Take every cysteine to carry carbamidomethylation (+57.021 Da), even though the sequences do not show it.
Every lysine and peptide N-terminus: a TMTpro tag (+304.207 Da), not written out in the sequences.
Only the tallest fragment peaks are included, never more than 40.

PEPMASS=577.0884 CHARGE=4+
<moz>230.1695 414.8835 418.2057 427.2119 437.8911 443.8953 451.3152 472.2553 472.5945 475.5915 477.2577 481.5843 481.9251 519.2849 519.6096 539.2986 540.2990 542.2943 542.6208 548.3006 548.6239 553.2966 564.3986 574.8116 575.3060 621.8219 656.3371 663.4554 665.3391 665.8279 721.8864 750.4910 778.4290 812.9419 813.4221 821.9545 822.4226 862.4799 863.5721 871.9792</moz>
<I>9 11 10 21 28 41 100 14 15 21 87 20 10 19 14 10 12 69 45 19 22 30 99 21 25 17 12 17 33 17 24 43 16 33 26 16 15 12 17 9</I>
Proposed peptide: GDVREPFHSILSVLK, probability 0.99
Mods: only the fixed ones | Chemical formula: C93[13C]14H175N23[15N]4O28 | Error: -8.9 ppm | Matched intensity: 64% | Cleavages seen: 9 of 14 | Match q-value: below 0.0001 | Protein: NAD(P)H-hydrate epimerase (NAXE, Q8NCW5) | Residues: 194-208 | Precursor neutral mass: 2304.324 Da | Residues whose order the peaks leave open: G1-D2, V3-F7
Fragment ions:
- y_1 +K, 451.3152
- y_2 +L, 564.3986
- y_3 +V, 663.4554
- y_4 +S, 750.4910
- y_5 +L, 863.5721
- b_2 +GD, 477.2577
- b_7++, 553.2966
- b_8++ +H, 621.8219
- b_8+++, 414.8835
- b_9++ +S, 665.3391
- b_9+++, 443.8953
- b_10++ +I, 721.8864
- b_10+++, 481.5843
- b_11++ +L, 778.4290
- b_11+++, 519.2849
- b_12++ +S, 821.9545
- b_12+++, 548.3006
- b_9-H2O++, 656.3371
- b_12-H2O++, 812.9419
- b_12-NH3++, 813.4221
- b_13-H2O++, 862.4799

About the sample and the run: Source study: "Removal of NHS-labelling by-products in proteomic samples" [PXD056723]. The study covers Homo sapiens and Bos taurus. Experimental condition: strain: Expi293; material: cell line tryptic peptides; treatment: Tris quench. Protease for the digest: trypsin. Instrument: Orbitrap Ascend; fragmentation: HCD.